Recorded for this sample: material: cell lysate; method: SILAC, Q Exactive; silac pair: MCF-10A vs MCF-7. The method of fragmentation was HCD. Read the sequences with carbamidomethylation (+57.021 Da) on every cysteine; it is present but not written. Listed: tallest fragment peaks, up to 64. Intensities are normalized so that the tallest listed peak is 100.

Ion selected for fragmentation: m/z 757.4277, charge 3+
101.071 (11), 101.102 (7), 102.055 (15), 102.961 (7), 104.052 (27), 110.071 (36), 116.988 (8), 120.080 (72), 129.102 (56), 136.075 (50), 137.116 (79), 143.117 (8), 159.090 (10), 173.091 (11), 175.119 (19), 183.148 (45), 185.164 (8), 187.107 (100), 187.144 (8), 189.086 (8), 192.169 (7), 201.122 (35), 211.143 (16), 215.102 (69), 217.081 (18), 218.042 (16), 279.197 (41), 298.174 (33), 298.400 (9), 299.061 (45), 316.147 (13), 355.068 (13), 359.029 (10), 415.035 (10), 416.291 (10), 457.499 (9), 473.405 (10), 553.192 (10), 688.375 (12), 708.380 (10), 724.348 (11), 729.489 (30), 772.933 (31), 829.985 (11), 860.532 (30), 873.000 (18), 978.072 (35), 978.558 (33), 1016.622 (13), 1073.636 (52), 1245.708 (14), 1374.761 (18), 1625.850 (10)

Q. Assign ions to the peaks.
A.
m/z 175.119: y1
m/z 416.291: y3
m/z 729.489: y6
m/z 860.532: y7
m/z 1016.622: y9
m/z 1073.636: y10
m/z 1245.708: y12
m/z 1374.761: y13
m/z 772.933: y15^2
m/z 873.000: y17^2
m/z 978.072: y19^2
m/z 215.102: b2
m/z 316.147: b3
m/z 708.380: b7-H2O
m/z 187.107: a2
m/z 298.174: internal VTP
m/z 102.055: imm(E)
m/z 104.052: imm(M)

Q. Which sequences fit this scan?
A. {"DVTPLSLGIETAGGVMTVLIKR": "99%"}

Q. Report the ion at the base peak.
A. m/z 187.107 = a2; the first 2 residues (DV), charge 1+, minus CO.